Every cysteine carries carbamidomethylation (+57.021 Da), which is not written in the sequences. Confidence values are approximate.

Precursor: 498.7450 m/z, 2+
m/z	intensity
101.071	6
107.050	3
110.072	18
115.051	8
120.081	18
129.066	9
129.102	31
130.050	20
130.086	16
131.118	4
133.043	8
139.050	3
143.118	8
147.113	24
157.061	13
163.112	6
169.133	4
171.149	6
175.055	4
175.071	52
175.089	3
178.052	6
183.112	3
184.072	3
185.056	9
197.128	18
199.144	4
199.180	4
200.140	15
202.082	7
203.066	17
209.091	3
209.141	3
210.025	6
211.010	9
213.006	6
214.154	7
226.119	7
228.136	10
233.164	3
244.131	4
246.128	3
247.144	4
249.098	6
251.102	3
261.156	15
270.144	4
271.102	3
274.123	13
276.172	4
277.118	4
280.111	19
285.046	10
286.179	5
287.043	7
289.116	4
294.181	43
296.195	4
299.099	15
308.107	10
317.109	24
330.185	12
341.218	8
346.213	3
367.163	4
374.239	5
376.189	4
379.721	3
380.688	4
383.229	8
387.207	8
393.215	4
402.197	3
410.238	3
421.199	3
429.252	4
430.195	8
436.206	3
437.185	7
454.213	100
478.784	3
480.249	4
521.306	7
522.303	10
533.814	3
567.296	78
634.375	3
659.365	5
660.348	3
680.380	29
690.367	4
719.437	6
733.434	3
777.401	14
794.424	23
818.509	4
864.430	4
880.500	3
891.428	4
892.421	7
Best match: DSNLICFK [99%]
Monoisotopic mass: 995.4746 Da | Intensity explained: 61% | Order not shown by the fragments: D1-S2
Fragment annotation: 147.113 y1, 294.181 y2, 454.213 y3, 567.296 y4, 680.380 y5, 794.424 y6, 203.066 b2, 317.109 b3, 430.195 b4, 129.102 y1-18, 130.086 y1-17, 276.172 y2-18, 437.185 y3-17, 777.401 y6-17, 864.430 y7-17, 185.056 b2-18, 299.099 b3-18, 175.071 a2, 289.116 a3, 402.197 a4, 184.072 SN-18 internal, 200.140 NL-28 internal, 202.082 SN internal, 228.136 NL internal, 246.128 IC-28 internal, 274.123 IC internal, 280.111 CF-28 internal, 308.107 CF internal, 341.218 NLI internal, 387.207 LIC internal, 120.081 imm(F), 133.043 imm(C(cam))

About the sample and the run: Proteolysis was carried out with trypsin. Run on Q Exactive, fragmented with HCD.